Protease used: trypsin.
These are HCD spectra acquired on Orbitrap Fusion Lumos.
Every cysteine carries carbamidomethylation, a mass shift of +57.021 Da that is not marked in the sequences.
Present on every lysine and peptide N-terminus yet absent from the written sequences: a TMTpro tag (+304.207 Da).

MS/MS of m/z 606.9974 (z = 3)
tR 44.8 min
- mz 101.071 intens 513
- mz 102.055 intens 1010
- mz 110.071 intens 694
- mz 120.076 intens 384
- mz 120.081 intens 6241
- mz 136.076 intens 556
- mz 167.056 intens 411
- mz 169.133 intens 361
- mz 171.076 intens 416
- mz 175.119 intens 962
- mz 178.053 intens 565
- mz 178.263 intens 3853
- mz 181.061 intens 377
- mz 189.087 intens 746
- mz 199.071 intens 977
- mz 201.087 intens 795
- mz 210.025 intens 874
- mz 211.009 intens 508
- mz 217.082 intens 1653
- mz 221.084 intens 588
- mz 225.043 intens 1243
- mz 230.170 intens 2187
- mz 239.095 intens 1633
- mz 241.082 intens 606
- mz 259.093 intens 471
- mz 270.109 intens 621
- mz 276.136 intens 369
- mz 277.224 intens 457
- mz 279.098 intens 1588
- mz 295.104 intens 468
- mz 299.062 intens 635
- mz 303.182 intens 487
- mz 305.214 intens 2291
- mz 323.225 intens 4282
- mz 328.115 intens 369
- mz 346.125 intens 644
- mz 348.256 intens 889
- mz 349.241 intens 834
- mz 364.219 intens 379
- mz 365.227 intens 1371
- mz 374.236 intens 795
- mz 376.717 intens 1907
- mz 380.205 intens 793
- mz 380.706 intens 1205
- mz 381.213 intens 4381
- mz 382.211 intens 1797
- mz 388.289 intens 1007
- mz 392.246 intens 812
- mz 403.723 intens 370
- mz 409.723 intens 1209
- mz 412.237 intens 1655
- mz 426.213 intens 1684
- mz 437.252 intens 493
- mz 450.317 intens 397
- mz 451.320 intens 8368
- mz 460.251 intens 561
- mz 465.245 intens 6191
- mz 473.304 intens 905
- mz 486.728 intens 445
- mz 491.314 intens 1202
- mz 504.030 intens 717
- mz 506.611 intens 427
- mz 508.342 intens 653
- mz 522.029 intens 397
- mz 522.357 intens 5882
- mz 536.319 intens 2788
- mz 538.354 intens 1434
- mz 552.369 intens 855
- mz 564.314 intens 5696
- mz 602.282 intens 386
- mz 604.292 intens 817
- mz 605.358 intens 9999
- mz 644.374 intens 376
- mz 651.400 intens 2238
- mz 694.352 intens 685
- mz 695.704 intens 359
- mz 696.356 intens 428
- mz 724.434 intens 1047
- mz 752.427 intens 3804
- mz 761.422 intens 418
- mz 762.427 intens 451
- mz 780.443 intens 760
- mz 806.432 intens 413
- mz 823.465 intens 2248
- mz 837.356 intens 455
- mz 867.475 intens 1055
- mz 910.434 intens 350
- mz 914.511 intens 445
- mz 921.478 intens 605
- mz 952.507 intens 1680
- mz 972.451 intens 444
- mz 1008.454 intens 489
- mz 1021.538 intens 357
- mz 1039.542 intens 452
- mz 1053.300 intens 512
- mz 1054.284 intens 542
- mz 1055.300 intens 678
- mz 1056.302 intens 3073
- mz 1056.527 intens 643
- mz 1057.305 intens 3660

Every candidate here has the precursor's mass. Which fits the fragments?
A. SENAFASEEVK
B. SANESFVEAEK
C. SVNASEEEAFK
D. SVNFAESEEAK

D = SVNFAESEEAK.

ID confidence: 99%
Fragment annotation:
imm. E 102.06
imm. F 120.08
whole tag 305.21
internal-ESE-H2O 328.12
internal-ESE 346.13
y4-NH3^2 382.21
b1 392.25
y1 451.32
b2-H2O 473.30
b2 491.31
y2 522.36
b3 605.36
y3 651.40
a4 724.43
b4 752.43
y4-H2O 762.43
y4 780.44
b5-NH3 806.43
b5 823.47
y5 867.48
b6 952.51
b7 1039.54